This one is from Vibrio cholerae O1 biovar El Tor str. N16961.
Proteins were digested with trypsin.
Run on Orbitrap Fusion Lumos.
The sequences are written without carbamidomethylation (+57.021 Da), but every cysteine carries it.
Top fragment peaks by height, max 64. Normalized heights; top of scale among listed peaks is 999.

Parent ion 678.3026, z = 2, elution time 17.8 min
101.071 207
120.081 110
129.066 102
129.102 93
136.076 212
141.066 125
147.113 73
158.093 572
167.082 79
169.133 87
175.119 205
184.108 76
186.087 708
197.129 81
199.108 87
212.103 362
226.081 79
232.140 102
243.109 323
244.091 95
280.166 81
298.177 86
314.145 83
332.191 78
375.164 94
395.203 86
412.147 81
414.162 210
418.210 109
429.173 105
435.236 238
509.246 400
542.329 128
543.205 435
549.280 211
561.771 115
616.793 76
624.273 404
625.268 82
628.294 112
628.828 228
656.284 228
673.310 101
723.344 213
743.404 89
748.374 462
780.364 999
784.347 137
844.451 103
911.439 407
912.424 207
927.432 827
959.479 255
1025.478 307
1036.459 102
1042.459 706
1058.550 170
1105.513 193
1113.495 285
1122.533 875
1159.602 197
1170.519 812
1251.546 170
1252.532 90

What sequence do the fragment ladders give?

Given a precursor m/z of 678.3026 and a charge of 2+, the neutral mass equals 1354.591 Da.

y ladder as read from the C-terminus, with water plus a proton (19.018) as the base:
y1 175.119: +156.101 = R
y2 232.140: +57.021 = G
y3 395.203: +163.063 = Y
y4 509.246: +114.043 = N
y5 624.273: +115.027 = D
y6 723.344: +99.071 = V
y7 780.364: +57.020 = G
y8 927.432: +147.068 = F
y9 1042.459: +115.027 = D
y10 1113.495: +71.036 = A
y11 1170.519: +57.024 = G
Gap between the last y ion and the whole peptide (MH+): 185.08 = perhaps A + N, or G + Q (order unknown)

Here is the b series, read from the N-terminus and starting from a proton (1.007):
b2 186.087: +185.080 = perhaps A + N, or G + Q (order unknown)
b3 243.109: +57.022 = G
b4 314.145: +71.036 = A
b5 429.173: +115.028 = D

These singly charged ions give only part of the sequence: {185.080}GADFGVDNYGR.

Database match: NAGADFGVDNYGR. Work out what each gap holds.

- NA: calculated 185.080, observed 185.080
Whole peptide: calculated 1354.590 Da, measured 1354.591.

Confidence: very strong
Assignments: y7 780.364, y8 927.432, y11 1170.519, b2 186.087, y9 1042.459, a2 158.093, y5 624.273, y4 509.246, b3 243.109, y10 1113.495, y6 723.344, imm(Y) 136.076, internal AG-CO 101.071, y1 175.119, imm(F) 120.081, b5 429.173, internal AG 129.066, y2 232.140, internal GAD 244.091, y3 395.203, b4 314.145, b5-NH3 412.147, b3-NH3 226.081